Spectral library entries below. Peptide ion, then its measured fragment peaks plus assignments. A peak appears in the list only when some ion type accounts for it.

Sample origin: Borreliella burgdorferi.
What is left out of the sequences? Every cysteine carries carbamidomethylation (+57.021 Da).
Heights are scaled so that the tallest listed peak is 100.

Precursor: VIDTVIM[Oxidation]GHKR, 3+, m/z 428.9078
110.0715	40	imm. H
175.1192	25	y1
185.1651	100	a2
213.1601	15	b2
298.1404	37	int. DTV-H2O
316.1512	17	int. DTV
347.2119	15	y6-CH4SO++
379.2118	22	y6++
497.2954	49	y4
504.7842	19	y9-CH4SO++
536.7834	27	y9++
580.3324	65	y5-CH4SO
644.3307	48	y5
693.4164	71	y6-CH4SO
757.4153	58	y6
792.4847	20	y7-CH4SO
856.4833	13	y7
Match confidence: near certain